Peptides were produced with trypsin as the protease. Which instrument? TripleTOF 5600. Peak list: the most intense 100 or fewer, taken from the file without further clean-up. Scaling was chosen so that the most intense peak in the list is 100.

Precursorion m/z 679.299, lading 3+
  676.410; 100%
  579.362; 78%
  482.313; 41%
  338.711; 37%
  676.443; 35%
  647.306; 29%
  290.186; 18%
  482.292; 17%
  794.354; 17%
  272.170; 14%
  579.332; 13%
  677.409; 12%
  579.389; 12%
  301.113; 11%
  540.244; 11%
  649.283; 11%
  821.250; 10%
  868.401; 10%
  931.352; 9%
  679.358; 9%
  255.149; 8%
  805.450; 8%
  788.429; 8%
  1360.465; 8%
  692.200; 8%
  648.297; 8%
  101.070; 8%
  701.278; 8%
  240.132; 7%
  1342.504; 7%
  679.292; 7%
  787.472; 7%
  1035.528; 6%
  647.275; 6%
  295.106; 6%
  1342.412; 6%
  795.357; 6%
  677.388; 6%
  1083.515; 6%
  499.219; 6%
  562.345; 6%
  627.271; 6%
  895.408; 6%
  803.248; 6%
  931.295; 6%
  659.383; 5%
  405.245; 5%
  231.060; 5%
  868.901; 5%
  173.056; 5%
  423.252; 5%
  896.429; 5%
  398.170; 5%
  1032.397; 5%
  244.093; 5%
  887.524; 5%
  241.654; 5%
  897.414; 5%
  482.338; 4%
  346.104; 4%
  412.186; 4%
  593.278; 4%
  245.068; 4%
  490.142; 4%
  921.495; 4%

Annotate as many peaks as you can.
imm(Q)	101.070
b2	173.056
internal DD	231.060
y4(2+)	241.654
internal DQ	244.093
y2-NH3	255.149
y2	272.170
y5(2+)	290.186
b3	301.113
y6(2+)	338.711
b4	398.170
internal DQPA	412.186
y4	482.313
internal PAASGD	499.219
b6	540.244
y5-NH3	562.345
y5	579.362
b7	627.271
y6-NH3	659.383
y6	676.410
y6+i	677.409
y7-NH3	788.429
y7	805.450
y17(2+)	868.401
y17(2+)+i	868.901
y9	1035.528
b14	1360.465

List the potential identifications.
GDQPAASGDSDDDEPPPLPR
Est. probability: 0.99
Also possible: none

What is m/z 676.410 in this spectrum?
You are looking at y6 at m/z 676.410, which corresponds to the last 6 residues (PPPLPR), charge 1+.

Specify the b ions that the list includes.
b2, b3, b4, b6, b7 and b14.

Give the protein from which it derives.
Membrane-associated progesterone receptor component 1 (PGRMC1, O00264), residues 48 to 67.